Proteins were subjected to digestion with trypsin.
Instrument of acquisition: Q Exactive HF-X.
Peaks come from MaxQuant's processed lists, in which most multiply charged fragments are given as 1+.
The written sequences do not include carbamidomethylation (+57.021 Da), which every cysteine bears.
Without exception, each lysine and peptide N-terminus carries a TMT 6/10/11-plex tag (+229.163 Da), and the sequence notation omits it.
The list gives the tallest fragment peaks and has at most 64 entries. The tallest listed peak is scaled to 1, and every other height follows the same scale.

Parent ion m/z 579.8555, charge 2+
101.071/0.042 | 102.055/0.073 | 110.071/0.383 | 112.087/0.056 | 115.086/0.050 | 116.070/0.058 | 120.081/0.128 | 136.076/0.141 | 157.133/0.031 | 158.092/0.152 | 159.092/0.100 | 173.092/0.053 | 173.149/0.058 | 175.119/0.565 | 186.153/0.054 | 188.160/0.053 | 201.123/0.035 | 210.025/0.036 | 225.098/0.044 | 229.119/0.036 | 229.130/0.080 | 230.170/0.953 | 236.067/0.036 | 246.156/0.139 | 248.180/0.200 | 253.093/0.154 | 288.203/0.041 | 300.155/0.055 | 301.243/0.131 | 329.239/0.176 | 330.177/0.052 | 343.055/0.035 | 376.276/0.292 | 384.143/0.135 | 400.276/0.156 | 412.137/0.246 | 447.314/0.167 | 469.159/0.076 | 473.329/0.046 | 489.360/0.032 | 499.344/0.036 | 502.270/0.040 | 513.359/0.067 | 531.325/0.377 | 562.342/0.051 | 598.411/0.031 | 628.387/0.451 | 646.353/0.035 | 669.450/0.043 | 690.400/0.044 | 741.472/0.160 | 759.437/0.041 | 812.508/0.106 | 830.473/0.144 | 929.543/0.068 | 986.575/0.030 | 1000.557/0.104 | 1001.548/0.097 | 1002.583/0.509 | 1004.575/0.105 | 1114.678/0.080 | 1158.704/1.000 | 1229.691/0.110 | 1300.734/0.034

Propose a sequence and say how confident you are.
VALDLATAR
How sure: confident, 99%

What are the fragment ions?
112.087 is Imm-R-NH3, 158.092 is y1-NH3, 175.119 is y1, 229.130 is y2-NH3, 230.170 is cleaved tag, 246.156 is y2, 300.155 is ALD internal, 301.243 is a1, 329.239 is b1, 330.177 is y3-NH3, 400.276 is b2, 513.359 is b3, 531.325 is y5, 628.387 is b4, 646.353 is y6, 741.472 is b5, 759.437 is y7, 812.508 is b6, 830.473 is y8, 1158.704 is precursor

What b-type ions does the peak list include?
b1, b2, b3, b4, b5 and b6.

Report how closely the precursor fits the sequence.
The error is -0.6 ppm relative to the theoretical m/z of 579.8558.